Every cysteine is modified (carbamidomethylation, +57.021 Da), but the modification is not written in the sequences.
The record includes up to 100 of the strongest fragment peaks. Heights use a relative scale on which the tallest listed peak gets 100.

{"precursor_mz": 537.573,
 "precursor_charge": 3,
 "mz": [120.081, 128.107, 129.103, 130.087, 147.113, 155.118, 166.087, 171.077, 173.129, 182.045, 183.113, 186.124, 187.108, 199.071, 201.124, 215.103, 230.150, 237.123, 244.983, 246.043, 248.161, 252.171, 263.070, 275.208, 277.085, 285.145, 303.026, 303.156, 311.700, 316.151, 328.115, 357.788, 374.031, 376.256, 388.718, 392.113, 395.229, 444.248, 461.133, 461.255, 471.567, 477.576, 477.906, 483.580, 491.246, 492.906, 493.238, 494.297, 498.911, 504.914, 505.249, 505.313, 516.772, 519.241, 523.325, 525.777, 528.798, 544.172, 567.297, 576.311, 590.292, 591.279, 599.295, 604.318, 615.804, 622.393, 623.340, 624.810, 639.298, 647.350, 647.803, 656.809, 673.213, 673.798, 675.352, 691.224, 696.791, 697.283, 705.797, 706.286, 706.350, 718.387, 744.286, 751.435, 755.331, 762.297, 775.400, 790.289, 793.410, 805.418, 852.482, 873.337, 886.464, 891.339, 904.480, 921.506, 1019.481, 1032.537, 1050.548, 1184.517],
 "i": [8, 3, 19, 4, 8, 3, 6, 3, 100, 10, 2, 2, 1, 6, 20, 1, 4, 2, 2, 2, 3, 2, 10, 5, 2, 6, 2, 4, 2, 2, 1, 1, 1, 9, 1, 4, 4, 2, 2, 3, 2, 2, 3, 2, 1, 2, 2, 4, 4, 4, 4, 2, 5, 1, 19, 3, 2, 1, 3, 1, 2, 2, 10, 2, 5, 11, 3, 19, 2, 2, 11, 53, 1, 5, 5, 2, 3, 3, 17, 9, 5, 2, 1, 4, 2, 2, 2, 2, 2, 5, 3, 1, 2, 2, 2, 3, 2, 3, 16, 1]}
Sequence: TVDM(ox)ES(ph)TEVFTKK
Match confidence: 95%
Other contenders: nothing close
Mods: oxidation on M4 and phosphorylation on S6
Formula: C65H108N15O28PS
Share of listed intensity explained: 65%
Backbone bonds with an ion: 11 of 12
Observed mass: 1609.697 Da
Order taken from the database: M4-E5
Peak labels: 147.113 (y1); 275.208 (y2); 376.256 (y3); 523.325 (y4); 622.393 (y5); 311.700 (y5^2+); 751.435 (y6); 852.482 (y7); 1019.481 (y8); 705.797 (y11^2+); 755.331 (y12^2+); 201.124 (b2); 316.151 (b3); 129.103 (y1-H2O); 130.087 (y1-NH3); 505.313 (y4-H2O); 921.506 (y8-H3PO4); 461.255 (y8-H3PO4^2+); 1050.548 (y9-H3PO4); 525.777 (y9-H3PO4^2+); 599.295 (y10-H3PO4^2+); 656.809 (y11-H3PO4^2+); 673.798 (y11-CH4SO^2+); 696.791 (y11-H2O^2+); 697.283 (y11-NH3^2+); 183.113 (b2-H2O); 762.297 (b7-H3PO4); 891.339 (b8-H3PO4); 173.129 (a2); 504.914 (precursor-H3PO4^3+); 187.108 (internal VD-CO); 215.103 (internal VD); 230.150 (internal TK); 263.070 (internal DM(ox)); 277.085 (internal M(ox)E); 392.113 (internal DM(ox)E); 120.081 (immonium F); 505.249 (precursor-H3PO4^3+ isotope)

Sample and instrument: The origin of the sample is Arabidopsis thaliana. Recorded for this sample: material: aerial parts; treatment: wind 4 m/s for 5 min; genotype: MKK1-TurboID transgenic. Analysis was carried out on Orbitrap Fusion Lumos.